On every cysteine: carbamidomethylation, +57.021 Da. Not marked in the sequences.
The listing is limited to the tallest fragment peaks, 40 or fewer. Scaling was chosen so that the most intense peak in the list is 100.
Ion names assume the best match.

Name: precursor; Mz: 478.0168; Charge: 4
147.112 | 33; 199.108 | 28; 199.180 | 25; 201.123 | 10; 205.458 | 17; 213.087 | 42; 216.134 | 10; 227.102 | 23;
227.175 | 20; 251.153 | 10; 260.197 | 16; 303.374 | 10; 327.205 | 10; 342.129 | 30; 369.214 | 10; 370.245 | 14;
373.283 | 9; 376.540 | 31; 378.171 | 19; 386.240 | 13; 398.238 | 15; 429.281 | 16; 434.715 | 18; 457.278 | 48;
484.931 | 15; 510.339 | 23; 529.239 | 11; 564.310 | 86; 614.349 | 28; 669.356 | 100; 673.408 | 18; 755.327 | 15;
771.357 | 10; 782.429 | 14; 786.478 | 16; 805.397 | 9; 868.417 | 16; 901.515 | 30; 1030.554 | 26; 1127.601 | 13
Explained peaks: 147.112 = y1, 260.197 = y2, 373.283 = y3, 510.339 = y4, 673.408 = y5, 786.478 = y6, 901.515 = y7, 1030.554 = y8, 1127.601 = y9, 564.310 = y9^2, 376.540 = y9^3, 484.931 = y12^3, 216.134 = b2, 386.240 = b4, 457.278 = b5, 669.356 = b7, 782.429 = b8, 199.108 = b2-NH3, 369.214 = b4-NH3, 429.281 = a5, 199.180 = internal LI-CO, 213.087 = internal PD, 227.102 = internal PE, 227.175 = internal LI, 342.129 = internal PED, 370.245 = internal KGLA, 529.239 = internal DLYH
Putative IDs: {"SKGLAPDLPEDLYHLIK": 0.99}
Mods: none; Chemical formula: C88H141N21O26; Matched intensity: 80%; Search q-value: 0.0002; Precursor neutral mass: 1908.038 Da

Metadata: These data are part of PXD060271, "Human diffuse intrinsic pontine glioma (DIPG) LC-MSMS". The sample is from Homo sapiens. Sample details: material: cells; extract: anti-Flag immunoprecipitation. The sample was digested using trypsin. The spectra come from Q Exactive HF, and fragmentation was by HCD.